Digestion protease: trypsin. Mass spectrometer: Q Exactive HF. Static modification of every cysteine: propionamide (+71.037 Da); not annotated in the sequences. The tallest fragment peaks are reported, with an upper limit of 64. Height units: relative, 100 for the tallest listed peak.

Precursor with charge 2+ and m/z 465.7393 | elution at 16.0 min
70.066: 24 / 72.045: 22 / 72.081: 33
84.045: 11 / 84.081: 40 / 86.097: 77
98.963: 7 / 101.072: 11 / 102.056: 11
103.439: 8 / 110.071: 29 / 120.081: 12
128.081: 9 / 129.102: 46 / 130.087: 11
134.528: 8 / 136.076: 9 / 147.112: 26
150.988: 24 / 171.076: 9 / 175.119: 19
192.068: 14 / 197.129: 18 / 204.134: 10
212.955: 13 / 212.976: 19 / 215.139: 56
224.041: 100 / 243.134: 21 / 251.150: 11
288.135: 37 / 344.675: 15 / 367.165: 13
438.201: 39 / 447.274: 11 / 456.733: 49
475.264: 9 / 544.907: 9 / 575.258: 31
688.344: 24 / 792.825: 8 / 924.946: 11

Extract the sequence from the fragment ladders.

Precursor at m/z 465.7393 and 2+, hence neutral mass 929.464 Da.

y series | from C-terminus | start H2O + H+ (19.018):
y1 147.112: +128.094 = K
y2 204.134: +57.022 = G
y3 367.165: +163.031 = M(+31.99)
y4 438.201: +71.036 = A
y5 575.258: +137.057 = H
y6 688.344: +113.086 = L/I
The whole peptide (MH+) lies 242.13 above the last y ion, matching a gap, perhaps E + L/I, or K + N

The steps fix {242.13}LHAM[Dioxidation]GK, where a mass stands for residues that they leave open. Read L as L or I.

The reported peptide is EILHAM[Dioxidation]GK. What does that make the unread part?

EI accounts for the 242.13 gap (calc. 242.127).
Peptide mass: 929.464 Da (calculated).

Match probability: 0.90
Assigned peaks: 86.10 imm. L/I | 215.14 a(2) | 456.73 prec-H2O^2 | 129.10 y(1)-H2O | 84.08 imm. K-NH3 | 438.20 y(4) | 288.14 y(5)^2 | 575.26 y(5) | 110.07 imm. H | 147.11 y(1) | 688.34 y(6) | 243.13 b(2) | 344.68 y(6)^2 | 367.17 y(3) | 102.06 a(1) | 84.05 imm. E-H2O | 130.09 y(1)-NH3 | 251.15 int(LH) | 204.13 y(2) | 475.26 b(4)-H2O